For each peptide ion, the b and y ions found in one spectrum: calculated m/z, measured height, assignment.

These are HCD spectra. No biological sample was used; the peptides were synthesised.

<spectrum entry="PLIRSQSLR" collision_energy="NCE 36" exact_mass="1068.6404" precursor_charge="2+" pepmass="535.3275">
<mass>175.119 211.144 430.259 480.329 590.326 782.452 895.536</mass>
<relInt>999 375 125 125 312 250 250</relInt>
<ion>"y1" "b2" "y7 2+" "b4" "y5" "b7" "b8"</ion>
</spectrum>

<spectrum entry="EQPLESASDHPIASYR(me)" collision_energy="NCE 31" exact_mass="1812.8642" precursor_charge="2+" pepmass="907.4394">
<mass>189.135 258.108 355.161 439.230 468.245 510.267 530.265 565.783 597.288 609.299 673.820 720.404 730.362 778.889 857.463 972.490 1059.522 1094.475 1130.559 1217.591 1346.634 1459.718 1556.770</mass>
<relInt>20 110 10 20 20 60 10 20 20 80 110 290 10 999 260 50 130 50 100 220 130 40 140</relInt>
<ion>"y1" "b2" "b3" "y3" "b4" "y4" "y9 2+" "y10 2+" "b5" "y11 2+" "y12 2+" "y6" "y13 2+" "y14 2+" "y7" "y8" "y9" "b10" "y10" "y11" "y12" "y13" "y14"</ion>
</spectrum>

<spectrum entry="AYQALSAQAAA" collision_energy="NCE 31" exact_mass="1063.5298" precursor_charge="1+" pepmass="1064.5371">
<mass>235.108 363.166 431.225 434.203 547.287 634.320 705.357 904.452</mass>
<relInt>130 909 110 999 330 150 100 160</relInt>
<ion>"b2" "b3" "y5" "b4" "b5" "b6" "b7" "b9"</ion>
</spectrum>

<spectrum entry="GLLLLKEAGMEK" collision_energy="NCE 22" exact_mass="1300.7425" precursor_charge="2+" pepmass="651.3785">
<mass>147.113 171.113 276.155 284.197 397.281 407.196 453.242 464.217 509.784 510.365 535.254 566.326 638.460 664.297 767.503 792.392 838.540 905.476 1018.560 1026.602 1131.644 1155.644</mass>
<relInt>460 180 210 969 829 110 120 270 579 539 370 869 130 689 200 949 160 999 440 150 110 300</relInt>
<ion>"y1" "b2" "y2" "b3" "b4" "y3" "y8 2+" "y4" "y9 2+" "b5" "y5" "y10 2+" "b6" "y6" "b7" "y7" "b8" "y8" "y9" "b10" "y10" "b11"</ion>
</spectrum>

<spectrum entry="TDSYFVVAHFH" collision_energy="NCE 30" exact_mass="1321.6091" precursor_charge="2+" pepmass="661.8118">
<mass>156.077 217.082 303.145 304.114 428.727 440.204 467.177 510.259 511.241 553.775 610.310 614.246 709.378 713.314 856.446 1019.510 1106.542 1167.547 1221.569</mass>
<relInt>230 759 340 639 100 420 120 60 629 110 929 120 909 80 999 180 270 40 50</relInt>
<ion>"y1" "b2" "y2" "b3" "y7 2+" "y3" "b4" "y8 2+" "y4" "y9 2+" "y5" "b5" "y6" "b6" "y7" "y8" "y9" "b10" "y10"</ion>
</spectrum>

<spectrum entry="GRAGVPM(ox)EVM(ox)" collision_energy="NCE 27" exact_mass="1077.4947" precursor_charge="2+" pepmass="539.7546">
<mass>166.053 214.130 265.122 269.658 342.188 343.176 394.164 407.697 441.257 457.232 538.310 541.200 638.252 685.345 814.388 913.456</mass>
<relInt>599 10 220 30 20 110 20 340 999 140 30 10 519 140 529 529</relInt>
<ion>"y1" "b2" "y2" "b6 2+" "b4" "b7 2+" "y3" "b8 2+" "b5" "b9 2+" "b6" "y4" "y5" "b7" "b8" "b9"</ion>
</spectrum>

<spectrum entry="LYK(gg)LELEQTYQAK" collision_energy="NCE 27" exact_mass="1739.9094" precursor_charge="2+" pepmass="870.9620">
<mass>147.113 218.150 519.293 610.320 632.377 732.888 738.378 761.419 814.420 867.421 980.505 1003.546 1109.547 1222.631 1464.769</mass>
<relInt>50 130 679 120 240 639 140 170 310 320 450 80 879 999 130</relInt>
<ion>"y1" "y2" "b3" "y5" "b4" "y11 2+" "y6" "b5" "y12 2+" "y7" "y8" "b7" "y9" "y10" "y11"</ion>
</spectrum>

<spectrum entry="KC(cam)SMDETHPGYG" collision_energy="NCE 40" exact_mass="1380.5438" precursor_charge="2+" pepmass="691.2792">
<mass>239.103 289.133 296.124 376.165 393.177 495.194 507.205 530.236 572.232 622.232 631.283 751.275 760.326 852.323 875.353 989.382 1006.393 1093.426 1253.456</mass>
<relInt>410 180 160 20 999 50 30 80 40 70 40 30 30 80 40 110 30 70 10</relInt>
<ion>"y2" "b2" "y3" "b3" "y4" "b8 2+" "b4" "y5" "b10 2+" "b5" "y6" "b6" "y7" "b7" "y8" "b8" "y9" "y10" "y11"</ion>
</spectrum>

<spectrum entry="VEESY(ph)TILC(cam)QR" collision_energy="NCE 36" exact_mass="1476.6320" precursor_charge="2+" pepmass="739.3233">
<mass>175.119 229.118 303.178 358.161 445.193 463.208 576.292 689.376 790.424 1015.438 1033.454 1120.486 1249.528 1378.571</mass>
<relInt>310 639 230 100 40 899 999 390 739 20 320 549 90 20</relInt>
<ion>"y1" "b2" "y2" "b3" "b4" "y3" "y4" "y5" "y6" "b8" "y7" "y8" "y9" "y10"</ion>
</spectrum>

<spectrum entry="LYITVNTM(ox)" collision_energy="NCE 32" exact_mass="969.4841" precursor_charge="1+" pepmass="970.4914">
<mass>166.053 267.101 277.155 381.144 390.239 480.212 491.286 581.260 590.355 694.344 704.398 805.445</mass>
<relInt>290 490 999 340 240 80 340 80 60 20 30 20</relInt>
<ion>"y1" "y2" "b2" "y3" "b3" "y4" "b4" "y5" "b5" "y6" "b6" "b7"</ion>
</spectrum>

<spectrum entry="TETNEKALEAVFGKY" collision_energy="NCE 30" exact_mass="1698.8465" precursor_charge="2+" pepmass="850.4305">
<mass>182.081 310.176 367.198 446.188 514.266 544.267 575.231 613.334 684.372 703.326 774.363 813.414 887.447 926.498 997.535 1087.527 1125.630 1186.595 1254.673 1333.663 1390.685</mass>
<relInt>250 799 929 110 999 200 110 190 210 190 380 210 370 160 210 460 270 779 150 400 260</relInt>
<ion>"y1" "y2" "y3" "b4" "y4" "b10 2+" "b5" "y5" "y6" "b6" "b7" "y7" "b8" "y8" "y9" "b10" "y10" "b11" "y11" "b12" "b13"</ion>
</spectrum>

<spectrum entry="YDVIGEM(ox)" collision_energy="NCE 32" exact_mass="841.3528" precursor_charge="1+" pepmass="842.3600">
<mass>166.053 279.098 295.096 352.117 378.166 465.201 491.250 548.271 677.314</mass>
<relInt>999 859 130 450 739 310 20 20 30</relInt>
<ion>"y1" "b2" "y2" "y3" "b3" "y4" "b4" "b5" "b6"</ion>
</spectrum>

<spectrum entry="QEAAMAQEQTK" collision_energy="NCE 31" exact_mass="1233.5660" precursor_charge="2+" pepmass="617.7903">
<mass>147.113 248.160 258.108 329.146 376.219 418.203 505.262 633.320 704.357 835.398 906.435 977.472 1106.515</mass>
<relInt>70 140 330 190 120 60 220 350 999 769 390 679 60</relInt>
<ion>"y1" "y2" "b2" "b3" "y3" "y7 2+" "y4" "y5" "y6" "y7" "y8" "y9" "y10"</ion>
</spectrum>